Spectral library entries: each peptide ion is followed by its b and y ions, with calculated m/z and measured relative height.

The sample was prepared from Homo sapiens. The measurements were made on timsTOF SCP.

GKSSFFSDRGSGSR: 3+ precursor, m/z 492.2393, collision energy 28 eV
262.1510 13 y2
273.1557 7 b3
310.1672 24 y6(2+)
319.1725 7 y3
360.1878 8 b4
367.6806 8 y7(2+)
406.2045 6 y4
411.1967 13 y8(2+)
463.2259 15 y5
484.7309 24 y9(2+)
507.2562 7 b5
558.2651 22 y10(2+)
601.7811 38 y11(2+)
645.2971 100 y12(2+)
968.4544 3 y9
1115.5228 8 y10

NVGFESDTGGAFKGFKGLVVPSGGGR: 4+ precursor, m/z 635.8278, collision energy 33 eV
214.1186 35 b2
346.1833 32 y4
418.2085 22 b4
433.2154 21 y5
513.8063 40 y11(2+)
530.2681 100 y6
629.3365 25 y7
684.3149 8 b14(2+)
728.4050 16 y8
841.4890 17 y9
845.9730 22 y18(2+)
850.4073 9 b17(2+)
898.5105 7 y10
956.4836 41 b19(2+)
997.5264 22 y21(2+)
1026.6055 17 y11

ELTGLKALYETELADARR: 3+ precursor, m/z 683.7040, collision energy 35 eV
243.1339 54 b2
331.2201 25 y2
344.1816 24 b3
351.2063 45 y6(2+)
357.2133 32 b7(2+)
401.2031 25 b4
402.2572 46 y3
415.7276 27 y7(2+)
466.2514 43 y8(2+)
514.2872 33 b5
517.2841 27 y4
530.7727 41 y9(2+)
559.8082 31 b10(2+)
588.3212 33 y5
612.3044 50 y10(2+)
642.3821 12 b6
668.8464 42 y11(2+)
701.4053 17 y6
704.3650 100 y12(2+)
713.4192 22 b7
768.4125 65 y13(2+)
824.9545 31 y14(2+)
826.5033 23 b8
853.4652 55 y15(2+)
903.9891 31 y16(2+)
931.4955 21 y8
1348.6995 18 b12

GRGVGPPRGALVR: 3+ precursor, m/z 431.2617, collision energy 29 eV
262.6506 9 b6(2+)
271.1513 28 b3
370.2197 14 b4
387.2714 22 y3
389.2276 35 b8(2+)
427.2412 53 b5
433.2720 31 y8(2+)
453.2568 57 b10(2+)
461.7827 74 y9(2+)
509.7989 40 b11(2+)
511.3169 29 y10(2+)
515.3300 100 y5
539.8276 48 y11(2+)
621.3467 9 b7
768.4839 17 y7

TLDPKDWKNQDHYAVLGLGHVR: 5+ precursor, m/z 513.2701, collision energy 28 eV
234.6375 42 y4(2+)
274.1874 6 y2
291.1795 57 y5(2+)
330.1660 58 b3
376.2323 75 y7(2+)
411.2463 37 y3
427.2187 7 b4
468.2677 100 y4
581.3518 32 y5
611.3462 38 y11(2+)
638.3733 13 y6
668.8597 42 y12(2+)
670.3406 56 b6
671.3253 50 b11(2+)
751.4573 31 y7
850.5258 36 y8
1068.5585 44 y18(2+)